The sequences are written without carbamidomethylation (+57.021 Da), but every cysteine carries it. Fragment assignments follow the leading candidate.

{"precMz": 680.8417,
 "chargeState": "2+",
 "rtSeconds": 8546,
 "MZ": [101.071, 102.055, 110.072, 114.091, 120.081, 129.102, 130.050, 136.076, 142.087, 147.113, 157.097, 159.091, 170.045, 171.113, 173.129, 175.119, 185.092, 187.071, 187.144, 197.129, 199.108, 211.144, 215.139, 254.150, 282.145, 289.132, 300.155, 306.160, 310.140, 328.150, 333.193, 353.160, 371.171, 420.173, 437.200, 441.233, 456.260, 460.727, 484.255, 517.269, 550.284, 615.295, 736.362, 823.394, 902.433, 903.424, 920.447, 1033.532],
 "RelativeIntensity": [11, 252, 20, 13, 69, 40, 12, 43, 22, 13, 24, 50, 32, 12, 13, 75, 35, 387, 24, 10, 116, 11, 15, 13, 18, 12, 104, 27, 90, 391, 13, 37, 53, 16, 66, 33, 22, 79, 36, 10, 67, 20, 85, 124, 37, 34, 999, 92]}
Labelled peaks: 102.06 immonium E; 114.09 a1; 142.09 b1; 157.10 internal PS-CO; 159.09 immonium W; 171.11 a2; 175.12 y1; 185.09 internal PS; 187.07 internal GE; 199.11 b2; 211.14 internal LP; 289.13 y2-NH3; 300.16 a3; 306.16 y2; 310.14 b3-H2O; 328.15 b3; 353.16 internal PSW-H2O; 371.17 internal PSW; 420.17 y3-NH3; 437.20 y3; 441.23 b4; 460.73 y7++; 484.26 internal LPSW; 517.27 y8++; 550.28 y4; 615.30 internal PSWIM; 736.36 y5; 823.39 y6; 902.43 y7-H2O; 903.42 y7-NH3; 920.45 y7; 1033.53 y8
ID: [Formyl]-LGELPSWIMMR
Reliability: 85%
Lower-ranked matches: n/a
Formula: C61H97N15O16S2
Error: +0.7 ppm
Explained intensity: 90%
Bond coverage: 10 of 10
Protein's organism: Mus musculus
Measured neutral mass: 1359.669 Da

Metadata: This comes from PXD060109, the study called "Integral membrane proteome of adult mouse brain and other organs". This sample is of Mus musculus origin. Sample conditions: genotype: wild type; material: heart; extract: integral membrane fraction (carbonate-extracted); time: adult. Digestion enzyme: trypsin.